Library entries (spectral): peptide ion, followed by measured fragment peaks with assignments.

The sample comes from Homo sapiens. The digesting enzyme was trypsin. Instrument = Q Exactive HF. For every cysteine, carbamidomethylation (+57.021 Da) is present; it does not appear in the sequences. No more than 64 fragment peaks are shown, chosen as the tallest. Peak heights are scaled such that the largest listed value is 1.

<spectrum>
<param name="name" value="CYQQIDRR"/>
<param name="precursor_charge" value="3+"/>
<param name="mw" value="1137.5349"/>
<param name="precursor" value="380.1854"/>
<mz>175.12 296.11 279.08 166.11 399.72 331.22 512.30 429.22 489.76 408.23 344.20 221.09 314.19 251.08 362.18 542.30 387.20 292.13 399.22 461.28 181.10 528.28 147.11 196.06 158.09 288.20 240.10 313.21 670.36 197.13 360.24 188.07 239.11 371.72 289.16 391.21 335.69 425.26 514.78 306.68 500.28 333.19 513.29 520.28 157.11 390.71 434.23 278.10 324.10 205.10 280.17 485.77 178.05 371.22 232.14 270.19 271.19 147.04 457.25 173.09 325.19 642.32 251.15 212.10</mz>
<intensity>1.00 0.71 0.69 0.40 0.38 0.37 0.27 0.26 0.24 0.23 0.22 0.20 0.19 0.18 0.16 0.16 0.15 0.15 0.15 0.13 0.13 0.13 0.13 0.12 0.12 0.12 0.11 0.11 0.07 0.07 0.07 0.07 0.07 0.06 0.06 0.06 0.06 0.06 0.05 0.05 0.05 0.05 0.05 0.05 0.05 0.05 0.05 0.05 0.05 0.05 0.05 0.05 0.05 0.05 0.04 0.04 0.04 0.04 0.04 0.04 0.04 0.04 0.04 0.04</intensity>
<annotation>"y1" "a2" "" "y2++" "y6-NH3++" "y2" "" "y3-NH3" "y7++" "y6++" "y5++" "" "y2-NH3" "" "" "y4-NH3" "" "int. YQ" "y6-H2O++" "" "" "" "" "" "y1-NH3" "" "" "y2-H2O" "y5-NH3" "" "" "" "" "" "" "" "y5-NH3++" "" "" "" "" "" "" "" "y1-H2O" "" "" "" "b2" "" "y4++" "" "" "" "" "" "" "" "" "" "" "" "" ""</annotation>
</spectrum>
Posterior probability: 99%

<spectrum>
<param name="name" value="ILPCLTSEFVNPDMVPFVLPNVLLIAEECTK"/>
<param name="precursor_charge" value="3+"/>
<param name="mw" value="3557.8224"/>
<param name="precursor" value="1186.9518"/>
<mz>1386.73 245.13 344.20 1844.00 1843.02 213.09 737.31 217.13 1499.81 1048.48 1274.64 963.48 1076.57 212.10 311.17 1160.60 850.38 344.13 371.17 424.26 457.28 537.34 327.13 1061.52 472.22 934.44 1486.70 835.36 454.21 914.45 1260.55 1598.83 425.18 666.27 650.42 688.30 1501.79 1047.51 1716.81 588.24 397.19 258.09 698.39 408.19 1062.54 316.20 537.23 443.20 1077.56 214.12 429.29 458.17 1618.76 916.43 1485.68 775.32 1369.70 1257.62 415.20 670.28 767.44 1745.92 1600.81 948.43</mz>
<intensity>1.00 0.77 0.77 0.58 0.58 0.47 0.34 0.34 0.27 0.25 0.24 0.22 0.22 0.21 0.21 0.21 0.20 0.19 0.17 0.17 0.17 0.17 0.16 0.15 0.15 0.14 0.14 0.13 0.13 0.12 0.12 0.12 0.12 0.12 0.12 0.11 0.11 0.11 0.11 0.10 0.10 0.10 0.10 0.09 0.09 0.09 0.09 0.09 0.08 0.08 0.07 0.07 0.05 0.05 0.05 0.04 0.04 0.04 0.04 0.04 0.04 0.04 0.04 0.04</intensity>
<annotation>"y12" "" "int. VPF" "" "y16" "" "y6" "" "y13" "" "b11" "y8" "y9" "" "int. VNP" "b10" "y7" "int. PDM" "int. LPC" "int. VLPN" "int. PFVL" "int. PNVLL" "int. NPD" "b9" "int. PCLT" "" "b13" "" "" "b8" "" "" "" "y5" "int. PNVLLI" "int. PCLTSE" "" "" "b15" "" "" "" "b6" "y3" "" "" "y4" "int. PDMV" "" "" "" "int. NPDM" "" "" "" "" "y12-NH3" "b11-NH3" "" "" "" "y15" "" ""</annotation>
</spectrum>
Posterior probability: 99%

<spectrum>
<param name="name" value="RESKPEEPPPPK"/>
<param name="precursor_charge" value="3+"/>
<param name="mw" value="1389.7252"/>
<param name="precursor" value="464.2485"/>
<mz>244.17 477.24 341.22 428.71 501.28 438.27 525.76 147.11 535.32 856.41 226.16 227.10 195.09 953.47 199.11 310.18 195.11 612.31 390.21 323.21 175.12 150.77 309.11 727.37 265.22 328.11 161.50</mz>
<intensity>1.00 0.88 0.62 0.53 0.43 0.38 0.24 0.19 0.18 0.18 0.18 0.17 0.16 0.16 0.15 0.15 0.15 0.15 0.13 0.12 0.11 0.11 0.11 0.10 0.10 0.09 0.09</intensity>
<annotation>"y2" "b8++" "y3" "b7++" "b4" "y4" "b9++" "y1" "y5" "b7" "y2-H2O" "int. PE" "" "b8" "int. PE-CO" "" "int. PP" "" "" "y3-H2O" "" "" "" "b6" "" "" ""</annotation>
</spectrum>
Posterior probability: 99%

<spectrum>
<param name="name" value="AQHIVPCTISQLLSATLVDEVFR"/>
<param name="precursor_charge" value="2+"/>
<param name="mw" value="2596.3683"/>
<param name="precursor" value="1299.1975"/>
<mz>2049.03 337.16 450.24 549.31 2148.10 550.30 422.25 251.15 350.22 319.15 332.21 1577.85 521.32 1136.58 2150.14 223.16 2261.23 1249.67 2262.26 1362.77 407.20 665.32 175.12 2052.02 506.27 2031.04 1791.98 421.25 1690.91 436.23 1363.74 302.12 1490.81 1049.55 764.39 877.46 1951.99 978.52 911.49 294.12 2005.03 2263.14 322.19 433.22 913.49 549.41 532.29 1341.66 1958.02 415.21 1631.80 1321.67 1348.68 1462.78 379.21 472.22 341.13</mz>
<intensity>1.00 0.74 0.60 0.44 0.22 0.22 0.14 0.12 0.12 0.12 0.10 0.09 0.09 0.09 0.07 0.07 0.07 0.05 0.05 0.04 0.04 0.04 0.04 0.04 0.04 0.04 0.04 0.03 0.03 0.03 0.03 0.03 0.03 0.03 0.03 0.03 0.03 0.03 0.03 0.03 0.02 0.02 0.02 0.01 0.01 0.01 0.01 0.01 0.01 0.01 0.01 0.01 0.01 0.01 0.01 0.01 0.01</intensity>
<annotation>"y18" "b3" "b4" "b5" "y19" "y4" "a4" "int. HI" "int. HIV" "b3-H2O" "" "y14" "a5" "y10" "" "int. HI-CO" "y20" "y11" "" "y12" "" "y5" "y1" "" "" "b19-NH3" "y16" "y3" "y15" "" "" "" "y13" "y9" "y6" "y7" "y17" "y8" "" "" "" "" "y2" "b4-NH3" "" "" "b5-NH3" "" "" "" "" "" "b12" "" "int. QHI" "int. PCTI" ""</annotation>
</spectrum>
Posterior probability: 99%

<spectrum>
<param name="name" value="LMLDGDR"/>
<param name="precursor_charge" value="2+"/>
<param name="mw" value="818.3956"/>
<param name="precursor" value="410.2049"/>
<mz>169.13 575.28 175.12 347.17 217.14 706.32 462.19 288.20 158.09 245.13 171.08 530.33 445.16 197.13 416.26 219.08 557.28 660.38 417.25 147.11 508.76 446.27 529.35 290.15 273.12 172.12 558.26 644.32 642.33 451.24 290.08 173.13 217.11 688.36 260.19 185.09 262.09 167.08 330.14 201.12 253.17 215.14 312.13 496.25 470.31 199.18 513.28 157.11 460.25 185.06 271.17 249.10 223.16 157.09 266.13 346.12 386.72 251.15 239.76 159.07 345.22 267.10 659.37 199.05</mz>
<intensity>1.00 0.75 0.68 0.58 0.53 0.24 0.19 0.13 0.12 0.11 0.09 0.08 0.08 0.07 0.07 0.07 0.07 0.07 0.07 0.06 0.06 0.06 0.06 0.06 0.05 0.03 0.03 0.03 0.03 0.03 0.02 0.02 0.02 0.02 0.02 0.02 0.02 0.02 0.02 0.02 0.02 0.02 0.02 0.02 0.02 0.02 0.02 0.02 0.02 0.02 0.02 0.02 0.02 0.02 0.02 0.02 0.02 0.02 0.02 0.02 0.02 0.02 0.02 0.01</intensity>
<annotation>"" "y5" "y1" "y3" "a2" "y6" "y4" "" "y1-NH3" "b2" "" "" "y4-NH3" "" "" "" "" "" "" "" "" "" "" "y2" "y2-NH3" "" "" "" "" "" "" "" "" "" "" "" "" "" "y3-NH3" "" "" "" "" "" "" "" "" "y1-H2O" "" "" "" "" "" "" "" "" "" "" "" "" "" "" "" ""</annotation>
</spectrum>
Posterior probability: 99%